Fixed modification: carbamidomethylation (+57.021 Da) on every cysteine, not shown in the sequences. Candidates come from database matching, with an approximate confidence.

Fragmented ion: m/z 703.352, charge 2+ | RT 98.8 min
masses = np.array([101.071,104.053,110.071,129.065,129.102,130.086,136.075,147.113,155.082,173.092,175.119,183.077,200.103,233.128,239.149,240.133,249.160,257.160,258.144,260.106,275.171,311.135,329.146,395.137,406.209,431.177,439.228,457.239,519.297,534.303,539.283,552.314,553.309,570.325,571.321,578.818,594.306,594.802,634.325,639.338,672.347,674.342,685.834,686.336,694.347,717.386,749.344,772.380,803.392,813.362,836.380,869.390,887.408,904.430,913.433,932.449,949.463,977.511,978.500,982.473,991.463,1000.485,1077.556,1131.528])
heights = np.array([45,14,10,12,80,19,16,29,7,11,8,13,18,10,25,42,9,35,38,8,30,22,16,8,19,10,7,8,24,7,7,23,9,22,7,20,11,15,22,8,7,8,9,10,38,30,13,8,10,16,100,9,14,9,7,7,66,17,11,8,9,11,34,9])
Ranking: {"EAQKISDDLMQK": "very high"}
Elemental formula: C58H100N16O22S
Theoretical neutral mass: 1404.6919 Da
Matched intensity: 72%
Bond coverage: 9 of 11
Observed mass: 1404.689 Da
Residues whose order the peaks leave open: E1-Q3
Explained peaks: 101.071 is immonium Q | 104.053 is immonium M | 129.102 is y1-H2O | 130.086 is y1-NH3 | 147.113 is y1 | 173.092 is a2 | 183.077 is b2-H2O | 200.103 is int AQ | 257.160 is y2-H2O | 258.144 is y2-NH3 | 260.106 is int MQ | 275.171 is y2 | 311.135 is b3-H2O | 329.146 is b3 | 406.209 is y3 | 431.177 is int ISDD | 439.228 is b4-H2O | 457.239 is b4 | 519.297 is y4 | 539.283 is y9++ | 552.314 is b5-H2O | 570.325 is b5 | 594.306 is y10-H2O++ | 594.802 is y10-NH3++ | 634.325 is y5 | 639.338 is b6-H2O | 694.347 is precursor-H2O++ | 749.344 is y6 | 772.380 is b7 | 836.380 is y7 | 869.390 is b8-H2O | 887.408 is b8 | 932.449 is y8-NH3 | 949.463 is y8 | 982.473 is b9-H2O | 1000.485 is b9 | 1077.556 is y9 | 1131.528 is b10

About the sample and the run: Biological source: Homo sapiens. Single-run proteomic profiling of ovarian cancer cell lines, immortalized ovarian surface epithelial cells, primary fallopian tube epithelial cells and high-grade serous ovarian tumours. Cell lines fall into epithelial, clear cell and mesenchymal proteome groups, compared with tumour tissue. Sample conditions: material: cell line; strain: PEO4. Peptides were generated by digestion with trypsin. The experiment used HCD for fragmentation.